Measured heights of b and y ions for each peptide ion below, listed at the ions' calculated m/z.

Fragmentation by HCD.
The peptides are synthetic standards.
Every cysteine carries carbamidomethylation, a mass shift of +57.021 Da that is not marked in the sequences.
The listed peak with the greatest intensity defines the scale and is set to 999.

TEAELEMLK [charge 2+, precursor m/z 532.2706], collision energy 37
(147.11,330) y1
(231.10,999) b2
(260.20,380) y2
(302.13,130) b3
(391.24,480) y3
(431.18,30) b4
(520.28,270) y4
(544.26,20) b5
(633.36,320) y5
(762.41,170) y6
(833.44,589) y7
(962.49,60) y8

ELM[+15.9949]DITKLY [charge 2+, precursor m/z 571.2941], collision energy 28
(182.08,999) y1
(243.13,160) b2
(295.17,330) y2
(390.17,50) b3
(423.26,210) y3
(450.23,340) y7++
(505.20,60) b4
(506.77,60) y8++
(524.31,589) y4
(618.28,80) b5
(637.39,160) y5
(719.33,80) b6
(752.42,440) y6
(899.45,350) y7
(960.51,230) b8

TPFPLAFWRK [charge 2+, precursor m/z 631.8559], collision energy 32
(147.11,40) y1
(199.11,300) b2
(303.21,20) y2
(346.18,230) b3
(410.75,20) y6++
(443.23,30) b4
(459.27,509) y7++
(489.29,50) y3
(532.81,270) y8++
(556.31,10) b5
(558.80,20) b9++
(581.33,110) y9++
(636.36,110) y4
(707.40,220) y5
(820.48,170) y6
(917.54,999) y7
(1064.60,230) y8
(1161.66,20) y9

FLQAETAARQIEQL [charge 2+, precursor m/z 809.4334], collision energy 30
(132.10,60) y1
(260.16,260) y2
(261.16,380) b2
(389.22,539) b3
(460.26,180) b4
(494.76,40) b9++
(558.79,110) b10++
(589.30,80) b5
(615.34,60) b11++
(630.35,20) y5
(679.36,20) y12++
(679.86,40) b12++
(690.35,30) b6
(743.89,10) b13++
(761.38,20) b7
(786.45,200) y6
(832.42,10) b8
(857.48,330) y7
(928.52,350) y8
(988.52,150) b9
(1029.57,599) y9
(1116.58,170) b10
(1158.61,480) y10
(1229.65,999) y11
(1357.71,230) y12
(1358.71,579) b12
(1486.76,20) b13

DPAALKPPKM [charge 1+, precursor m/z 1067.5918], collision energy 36
(213.09,40) b2
(278.15,40) y2
(284.12,310) b3
(355.16,679) b4
(375.21,150) y3
(468.25,280) b5
(472.26,999) y4
(596.34,20) b6
(600.35,80) y5
(693.39,50) b7
(952.56,70) y9

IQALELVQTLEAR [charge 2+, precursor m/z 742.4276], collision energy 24
(175.12,60) y1
(242.15,999) b2
(246.16,180) y2
(313.19,869) b3
(375.20,230) y3
(426.27,220) b4
(488.28,120) y4
(555.31,260) b5
(589.33,260) y5
(621.86,20) y11++
(668.40,170) b6
(685.89,110) y12++
(717.39,569) y6
(767.47,120) b7
(816.46,509) y7
(895.52,40) b8
(929.54,440) y8
(996.57,30) b9
(1058.58,519) y9
(1109.66,20) b10
(1171.67,290) y10
(1238.70,10) b11
(1242.71,769) y11

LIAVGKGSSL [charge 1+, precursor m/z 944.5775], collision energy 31
(227.18,390) b2
(298.21,979) b3
(397.28,220) b4
(454.30,90) b5
(491.28,480) y5
(548.30,999) y6
(582.40,130) b6
(639.42,330) b7
(647.37,509) y7
(718.41,500) y8
(726.45,240) b8
(813.48,110) b9
(831.49,100) y9

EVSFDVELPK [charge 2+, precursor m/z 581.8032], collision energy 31
(147.11,76) y1
(229.12,278) b2
(244.17,999) y2
(316.15,38) b3
(357.25,253) y3
(424.23,76) y7++
(463.22,13) b4
(467.75,25) y8++
(486.29,215) y4
(578.25,164) b5
(585.36,341) y5
(700.39,898) y6
(847.46,278) y7
(934.49,860) y8

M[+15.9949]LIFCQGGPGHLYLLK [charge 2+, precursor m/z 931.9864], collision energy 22
(147.11,180) y1
(260.20,290) y2
(261.13,450) b2
(373.28,250) y3
(374.21,999) b3
(521.28,190) b4
(536.34,290) y4
(649.43,150) y5
(664.32,40) b12++
(671.85,60) y12++
(681.31,100) b5
(745.38,440) y13++
(786.49,30) y6
(801.93,440) y14++
(809.37,130) b6
(858.47,60) y15++
(858.93,380) b15++
(866.39,110) b7
(940.56,300) y8
(997.58,260) y9
(1054.60,529) y10
(1077.49,30) b10
(1182.66,180) y11
(1214.54,100) b11
(1327.63,130) b12
(1342.69,370) y12
(1489.76,589) y13
(1602.85,90) y14
(1716.86,70) b15

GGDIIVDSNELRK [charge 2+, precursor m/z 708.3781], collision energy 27
(147.11,30) y1
(230.08,190) b3
(303.21,50) y2
(343.16,719) b4
(416.30,70) y3
(456.25,360) b5
(480.76,110) y8++
(537.30,290) y9++
(545.34,40) y4
(555.31,120) b6
(593.84,220) y10++
(651.36,70) y11++
(659.38,50) y5
(670.34,60) b7
(679.87,30) y12++
(746.42,360) y6
(757.37,10) b8
(861.44,649) y7
(960.51,999) y8
(1000.46,20) b10
(1073.59,480) y9
(1269.64,30) b12

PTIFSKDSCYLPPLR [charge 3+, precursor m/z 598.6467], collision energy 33
(175.12,80) y1
(199.11,170) b2
(241.66,110) y4++
(312.19,40) b3
(385.26,110) y3
(459.26,20) b4
(482.31,999) y4
(518.74,20) b9++
(546.29,20) b5
(595.39,160) y5
(600.27,10) b10++
(624.82,70) y10++
(668.34,90) y11++
(741.87,120) y12++
(758.46,110) y6
(789.41,20) b7
(798.42,80) y13++
(848.94,90) y14++
(876.45,10) b8
(918.49,40) y7
(1005.52,90) y8
(1036.48,20) b9
(1120.55,120) y9
(1199.54,30) b10
(1248.64,20) y10
(1335.67,40) y11
(1482.74,20) y12

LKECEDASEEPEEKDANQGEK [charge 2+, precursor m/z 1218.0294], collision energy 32
(147.11,20) y1
(242.19,90) b2
(333.18,170) y3
(371.23,100) b3
(461.24,110) y4
(531.26,60) b4
(575.28,140) y5
(646.32,420) y6
(660.30,140) b5
(761.34,310) y7
(775.33,340) b6
(830.87,50) y15++
(846.37,190) b7
(889.44,210) y8
(895.38,20) b15++
(933.40,90) b8
(1018.48,130) y9
(1032.92,160) y18++
(1051.94,60) b18++
(1062.44,230) b9
(1080.46,40) b19++
(1097.44,280) y19++
(1144.98,170) b20++
(1147.52,50) y10
(1161.49,130) y20++
(1191.48,509) b10
(1244.58,999) y11
(1373.62,200) y12
(1417.58,90) b12
(1502.66,100) y13
(1546.62,70) b13
(1589.69,220) y14
(1660.73,240) y15
(1674.72,50) b14
(1775.76,110) y16
(1789.74,110) b15
(1860.78,40) b16
(1904.80,50) y17
(1974.82,30) b17